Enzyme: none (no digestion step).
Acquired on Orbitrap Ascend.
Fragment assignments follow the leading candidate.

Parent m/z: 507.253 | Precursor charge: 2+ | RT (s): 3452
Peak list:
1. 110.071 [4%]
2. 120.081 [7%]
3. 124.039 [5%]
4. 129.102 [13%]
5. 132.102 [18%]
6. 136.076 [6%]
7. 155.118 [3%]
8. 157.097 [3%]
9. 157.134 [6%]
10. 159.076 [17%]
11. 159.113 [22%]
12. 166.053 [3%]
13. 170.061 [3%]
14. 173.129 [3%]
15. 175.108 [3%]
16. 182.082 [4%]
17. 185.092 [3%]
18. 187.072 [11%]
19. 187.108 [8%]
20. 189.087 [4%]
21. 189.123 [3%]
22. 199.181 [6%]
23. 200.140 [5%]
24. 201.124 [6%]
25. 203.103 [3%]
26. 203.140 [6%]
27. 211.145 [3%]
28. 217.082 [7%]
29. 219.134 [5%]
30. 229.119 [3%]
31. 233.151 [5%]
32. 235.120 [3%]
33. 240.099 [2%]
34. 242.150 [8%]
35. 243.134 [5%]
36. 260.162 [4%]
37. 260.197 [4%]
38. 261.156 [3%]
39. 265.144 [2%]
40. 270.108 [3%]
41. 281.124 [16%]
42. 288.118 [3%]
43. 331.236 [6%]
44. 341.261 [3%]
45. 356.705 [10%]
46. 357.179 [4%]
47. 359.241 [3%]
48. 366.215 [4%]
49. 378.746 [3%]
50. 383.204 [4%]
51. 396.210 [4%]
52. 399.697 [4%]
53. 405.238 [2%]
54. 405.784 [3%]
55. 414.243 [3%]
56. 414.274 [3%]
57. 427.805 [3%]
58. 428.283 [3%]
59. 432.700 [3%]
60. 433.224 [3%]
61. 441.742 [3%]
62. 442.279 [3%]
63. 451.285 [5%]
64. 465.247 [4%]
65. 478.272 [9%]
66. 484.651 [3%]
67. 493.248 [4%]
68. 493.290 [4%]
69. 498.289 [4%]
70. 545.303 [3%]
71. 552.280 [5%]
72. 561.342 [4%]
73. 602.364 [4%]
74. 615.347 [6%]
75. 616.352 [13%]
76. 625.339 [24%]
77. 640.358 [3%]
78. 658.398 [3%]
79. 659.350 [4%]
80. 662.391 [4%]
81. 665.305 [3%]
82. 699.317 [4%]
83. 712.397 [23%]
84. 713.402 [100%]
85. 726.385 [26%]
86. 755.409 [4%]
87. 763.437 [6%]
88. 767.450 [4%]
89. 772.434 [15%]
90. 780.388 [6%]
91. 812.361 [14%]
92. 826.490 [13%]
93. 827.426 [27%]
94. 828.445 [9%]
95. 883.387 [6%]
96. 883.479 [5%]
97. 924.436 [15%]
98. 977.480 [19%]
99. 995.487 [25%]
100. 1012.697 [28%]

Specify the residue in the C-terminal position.
L/I (leucine or isoleucine).

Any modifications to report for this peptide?
Yes. On the peptide: oxidation on M6.

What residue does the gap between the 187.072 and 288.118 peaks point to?
Peak-to-peak difference 101.046; matches threonine (T), residue mass 101.048.

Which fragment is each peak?
827.426 = y(7) | 726.385 = y(6) | 625.339 = y(5) | 132.102 = y(1) | 159.076 = a(2) | 187.072 = b(2) | 478.272 = y(4) | 120.081 = imm F | 763.437 = y(7)-CH4SO | 331.236 = y(3) | 260.197 = y(2) | 662.391 = y(6)-CH4SO | 561.342 = y(5)-CH4SO | 432.700 = b(8)-H2O^2+ | 288.118 = b(3) | 270.108 = b(3)-H2O | 414.274 = y(4)-CH4SO

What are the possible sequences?
GETTFM[+15.9949]AKL 99%

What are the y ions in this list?
y1, y2, y3, y4, y5, y6 and y7.